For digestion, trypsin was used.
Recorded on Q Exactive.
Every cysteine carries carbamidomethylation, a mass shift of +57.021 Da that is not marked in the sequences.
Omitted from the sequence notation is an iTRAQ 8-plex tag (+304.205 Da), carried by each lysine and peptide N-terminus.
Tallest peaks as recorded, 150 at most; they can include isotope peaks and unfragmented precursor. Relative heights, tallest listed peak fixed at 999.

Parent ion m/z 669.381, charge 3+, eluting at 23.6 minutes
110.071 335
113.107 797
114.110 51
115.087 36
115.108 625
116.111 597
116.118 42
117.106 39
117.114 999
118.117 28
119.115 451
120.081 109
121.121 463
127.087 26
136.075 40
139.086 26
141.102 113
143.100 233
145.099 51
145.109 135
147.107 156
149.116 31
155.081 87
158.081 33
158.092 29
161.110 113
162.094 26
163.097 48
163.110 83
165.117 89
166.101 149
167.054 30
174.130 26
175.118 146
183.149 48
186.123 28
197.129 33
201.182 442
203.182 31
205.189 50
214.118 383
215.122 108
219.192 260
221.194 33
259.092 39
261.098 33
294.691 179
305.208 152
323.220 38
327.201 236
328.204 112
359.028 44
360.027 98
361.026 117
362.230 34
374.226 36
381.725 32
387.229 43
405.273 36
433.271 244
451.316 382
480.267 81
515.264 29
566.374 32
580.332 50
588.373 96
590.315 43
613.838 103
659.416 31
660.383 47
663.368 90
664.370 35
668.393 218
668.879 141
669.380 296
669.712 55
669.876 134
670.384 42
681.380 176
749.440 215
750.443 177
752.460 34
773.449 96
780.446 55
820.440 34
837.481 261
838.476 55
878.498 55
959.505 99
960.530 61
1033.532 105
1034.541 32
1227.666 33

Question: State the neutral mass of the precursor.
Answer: 2005.121 Da. Working: subtract the proton mass 1.00728 from the m/z, then multiply by 3.

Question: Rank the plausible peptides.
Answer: {"QFTVGPLGEGGAHK": 0.99}

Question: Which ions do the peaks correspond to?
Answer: 117.114 (tag reporter), 113.107 (tag reporter), 115.108 (tag reporter), 116.111 (tag reporter), 121.121 (tag reporter), 119.115 (tag reporter), 451.316 (y1), 110.071 (immonium H), 669.380 (precursor³⁺), 837.481 (b5), 433.271 (b1), 294.691 (y2²⁺), 681.380 (b3), 305.208 (whole tag), 613.838 (y10²⁺), 959.505 (y7), 588.373 (y2), 773.449 (y5), 663.368 (y11²⁺), 480.267 (y7²⁺), 780.446 (b4), 669.712 (precursor³⁺ 13C), 114.110 (tag reporter), 580.332 (b2), 387.229 (y5²⁺), 116.118 (tag reporter), 117.106 (tag reporter), 405.273 (a1), 820.440 (b5-NH3), 659.416 (y3), 118.117 (tag reporter)

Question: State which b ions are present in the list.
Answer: b1, b2, b3, b4 and b5.